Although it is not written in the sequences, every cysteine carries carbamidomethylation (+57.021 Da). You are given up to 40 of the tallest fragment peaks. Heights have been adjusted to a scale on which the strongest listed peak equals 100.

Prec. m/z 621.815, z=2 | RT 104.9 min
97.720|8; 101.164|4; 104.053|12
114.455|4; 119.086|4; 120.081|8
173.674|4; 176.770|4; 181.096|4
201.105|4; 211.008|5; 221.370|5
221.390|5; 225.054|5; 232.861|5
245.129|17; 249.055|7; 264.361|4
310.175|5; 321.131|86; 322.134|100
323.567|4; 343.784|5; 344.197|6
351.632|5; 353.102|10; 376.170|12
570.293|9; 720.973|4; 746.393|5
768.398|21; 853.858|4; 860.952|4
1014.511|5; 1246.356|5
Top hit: MPFVPTPYYK (secure, 99%)
Formula: C62H87N11O14S
Calculated mass: 1241.6155 Da
Explained intensity: 19%
Species: Chlamydomonas reinhardtii
Order taken from the database: M1-P2, P5-T6, P7-Y8, Y9-K10
Fragment matches:
104.053  imm M
120.081  imm F
201.105  a2
310.175  y2
376.170  b3
570.293  y4
768.398  y6
1014.511  y8

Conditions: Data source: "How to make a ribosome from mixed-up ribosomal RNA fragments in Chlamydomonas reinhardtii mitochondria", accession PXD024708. Taxon: Chlamydomonas reinhardtii. Protein cleavage by trypsin. Which instrument? Q Exactive.